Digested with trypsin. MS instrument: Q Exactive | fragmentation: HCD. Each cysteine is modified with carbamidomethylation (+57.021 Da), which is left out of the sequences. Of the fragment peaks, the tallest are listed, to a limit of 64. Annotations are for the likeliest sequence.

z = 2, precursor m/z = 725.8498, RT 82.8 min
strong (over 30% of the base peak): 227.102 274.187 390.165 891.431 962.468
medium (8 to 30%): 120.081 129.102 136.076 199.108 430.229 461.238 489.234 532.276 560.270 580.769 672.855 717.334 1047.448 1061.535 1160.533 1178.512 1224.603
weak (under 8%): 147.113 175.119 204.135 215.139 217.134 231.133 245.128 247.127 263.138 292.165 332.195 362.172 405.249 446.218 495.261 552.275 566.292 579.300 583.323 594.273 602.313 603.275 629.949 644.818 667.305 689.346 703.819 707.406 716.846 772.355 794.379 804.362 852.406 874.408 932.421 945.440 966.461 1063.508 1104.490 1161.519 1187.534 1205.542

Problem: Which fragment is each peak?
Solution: 147.113 = y1 +K, 332.195 = y3 +GQ, 495.261 = y4 +Y, 566.292 = y5 +A, 794.379 = y8 +GGN, 891.431 = y9 +P, 446.218 = y9^2, 962.468 = y10 +A, 1061.535 = y11 +V, 1224.603 = y12 +Y, 227.102 = b2 +PE, 390.165 = b3 +Y, 489.234 = b4 +V, 560.270 = b5 +A, 129.102 = y1-H2O, 874.408 = y9-NH3, 945.440 = y10-NH3, 199.108 = a2, 362.172 = a3, 461.238 = a4, 532.276 = a5, 716.846 = p-H2O^2, 717.334 = p-NH3^2, 263.138 = int. YV, 136.076 = immonium Y

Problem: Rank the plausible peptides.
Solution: PEYVAPGGNAYGQK, high, 99%

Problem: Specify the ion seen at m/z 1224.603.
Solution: You are looking at y12 at m/z 1224.603, which corresponds to the last 12 residues (YVAPGGNAYGQK), charge 1+.